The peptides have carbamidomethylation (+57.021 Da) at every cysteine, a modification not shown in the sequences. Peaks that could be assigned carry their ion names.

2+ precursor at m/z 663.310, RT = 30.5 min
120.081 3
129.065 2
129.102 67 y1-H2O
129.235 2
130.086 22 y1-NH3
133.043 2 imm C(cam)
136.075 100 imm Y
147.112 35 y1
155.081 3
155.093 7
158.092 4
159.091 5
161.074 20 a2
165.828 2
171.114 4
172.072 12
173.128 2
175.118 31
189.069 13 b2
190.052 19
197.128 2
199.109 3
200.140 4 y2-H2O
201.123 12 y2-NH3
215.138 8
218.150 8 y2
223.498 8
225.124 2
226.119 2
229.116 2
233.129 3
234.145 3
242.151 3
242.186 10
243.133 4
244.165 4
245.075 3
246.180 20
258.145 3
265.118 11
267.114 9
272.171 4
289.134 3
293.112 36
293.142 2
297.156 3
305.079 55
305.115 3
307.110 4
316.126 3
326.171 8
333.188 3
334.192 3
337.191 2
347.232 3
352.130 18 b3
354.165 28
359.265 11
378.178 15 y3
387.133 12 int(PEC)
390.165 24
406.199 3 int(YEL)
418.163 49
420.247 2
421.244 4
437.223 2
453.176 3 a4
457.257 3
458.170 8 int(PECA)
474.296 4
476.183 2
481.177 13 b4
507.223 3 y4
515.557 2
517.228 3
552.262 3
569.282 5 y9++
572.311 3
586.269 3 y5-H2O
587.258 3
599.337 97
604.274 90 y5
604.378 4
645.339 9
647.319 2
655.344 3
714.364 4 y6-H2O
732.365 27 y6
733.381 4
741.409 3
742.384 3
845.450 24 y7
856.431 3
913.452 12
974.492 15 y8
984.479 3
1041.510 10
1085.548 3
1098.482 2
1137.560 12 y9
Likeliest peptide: GMYELKPECAK
Assignment confidence: very high
Elemental formula: C57H92N14O18S2
Monoisotopic mass: 1324.6155 Da
Explained intensity: 46%
Backbone bonds with an ion: 9 of 10
From protein: E3 ubiquitin-protein ligase UBR2 (Ubr2, Q6WKZ8)
Location: 829-839
Protein's organism: Mus musculus
Measured neutral mass: 1324.605 Da

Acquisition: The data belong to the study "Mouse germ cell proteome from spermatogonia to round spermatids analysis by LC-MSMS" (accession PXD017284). Taxonomy: Mus musculus. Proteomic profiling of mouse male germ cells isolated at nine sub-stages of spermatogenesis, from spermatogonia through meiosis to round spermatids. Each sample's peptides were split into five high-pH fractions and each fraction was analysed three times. Sample conditions: material: male germ cells; fraction: fraction 1. Digestion: trypsin. Spectra were recorded on Q Exactive HF using HCD fragmentation.